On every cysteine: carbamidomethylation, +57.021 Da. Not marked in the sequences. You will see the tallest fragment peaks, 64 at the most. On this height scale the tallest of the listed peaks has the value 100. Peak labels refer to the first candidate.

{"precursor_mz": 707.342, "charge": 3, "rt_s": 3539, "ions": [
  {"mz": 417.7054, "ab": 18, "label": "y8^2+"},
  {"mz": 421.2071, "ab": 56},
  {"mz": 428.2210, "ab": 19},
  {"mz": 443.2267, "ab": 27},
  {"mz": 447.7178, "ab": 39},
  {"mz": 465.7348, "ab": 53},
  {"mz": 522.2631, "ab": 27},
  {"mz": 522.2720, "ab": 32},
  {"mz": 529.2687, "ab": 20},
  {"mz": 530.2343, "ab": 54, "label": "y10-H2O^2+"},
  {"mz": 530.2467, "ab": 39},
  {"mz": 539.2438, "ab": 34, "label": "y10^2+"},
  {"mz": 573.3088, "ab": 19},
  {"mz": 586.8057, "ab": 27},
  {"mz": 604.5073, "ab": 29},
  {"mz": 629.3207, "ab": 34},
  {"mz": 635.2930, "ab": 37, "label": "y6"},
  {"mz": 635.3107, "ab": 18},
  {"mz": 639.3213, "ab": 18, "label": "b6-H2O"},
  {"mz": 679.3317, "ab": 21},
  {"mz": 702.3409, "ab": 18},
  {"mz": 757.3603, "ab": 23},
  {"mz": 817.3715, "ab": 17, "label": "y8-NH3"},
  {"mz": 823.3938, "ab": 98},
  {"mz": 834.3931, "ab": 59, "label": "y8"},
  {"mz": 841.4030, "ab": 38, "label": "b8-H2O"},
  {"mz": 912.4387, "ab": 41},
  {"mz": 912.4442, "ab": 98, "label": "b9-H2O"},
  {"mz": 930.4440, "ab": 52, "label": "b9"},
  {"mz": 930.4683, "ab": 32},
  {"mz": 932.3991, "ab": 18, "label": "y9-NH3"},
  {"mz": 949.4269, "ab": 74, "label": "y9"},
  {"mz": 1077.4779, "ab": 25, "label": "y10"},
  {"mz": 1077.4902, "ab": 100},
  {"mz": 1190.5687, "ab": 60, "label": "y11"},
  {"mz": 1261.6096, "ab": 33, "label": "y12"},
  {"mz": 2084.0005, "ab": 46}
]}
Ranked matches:
- QTADQLTTAIQDAQNDSATK	0.90
Modifications: none; Molecular formula: C85H142N26O37; Calculated monoisotopic mass: 2119.0029 Da; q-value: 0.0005; Source protein: Internal (Core) protein (A0A6M4B765); Precursor neutral mass: 2119.004 Da

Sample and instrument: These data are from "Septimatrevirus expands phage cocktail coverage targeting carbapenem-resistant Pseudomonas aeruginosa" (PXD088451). The digesting enzyme was trypsin. Instrument = timsTOF HT.